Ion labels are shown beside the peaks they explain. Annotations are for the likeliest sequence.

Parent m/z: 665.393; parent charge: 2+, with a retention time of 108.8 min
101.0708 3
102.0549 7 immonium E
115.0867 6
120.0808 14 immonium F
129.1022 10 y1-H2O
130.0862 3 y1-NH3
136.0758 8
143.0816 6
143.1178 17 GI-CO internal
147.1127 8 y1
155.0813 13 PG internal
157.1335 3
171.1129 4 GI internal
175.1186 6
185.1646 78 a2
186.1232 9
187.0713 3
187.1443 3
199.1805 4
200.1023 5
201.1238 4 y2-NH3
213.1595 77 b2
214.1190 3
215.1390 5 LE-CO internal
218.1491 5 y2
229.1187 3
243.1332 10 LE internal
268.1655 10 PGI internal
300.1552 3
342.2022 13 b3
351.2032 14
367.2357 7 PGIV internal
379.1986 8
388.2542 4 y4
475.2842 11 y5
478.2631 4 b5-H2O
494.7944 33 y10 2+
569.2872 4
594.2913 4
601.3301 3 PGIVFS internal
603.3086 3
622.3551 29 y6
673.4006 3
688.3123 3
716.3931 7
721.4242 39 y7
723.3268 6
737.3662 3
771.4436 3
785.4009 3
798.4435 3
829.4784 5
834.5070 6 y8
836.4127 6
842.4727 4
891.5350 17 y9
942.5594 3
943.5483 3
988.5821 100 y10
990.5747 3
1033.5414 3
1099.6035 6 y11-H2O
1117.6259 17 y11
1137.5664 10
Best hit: VLEPGIVFSGLAK (confident, 99%)
Formula: C63H104N14O17 | Cleavages seen: 10 of 12 | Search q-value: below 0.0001 | Residues whose order the peaks leave open: V1-L2, G10-L11
Likely co-fragmented peptide: NVTVNC[+57.0215]VAPGFIESAMTGK/3 at m/z 665.66, with b2 214.12, y6 594.29, b6 688.31, y8 836.41, y11 1137.57

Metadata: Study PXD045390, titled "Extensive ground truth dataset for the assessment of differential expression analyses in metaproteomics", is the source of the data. Digestion: trypsin. The spectra come from Orbitrap Exploris 480, and fragmentation was by HCD.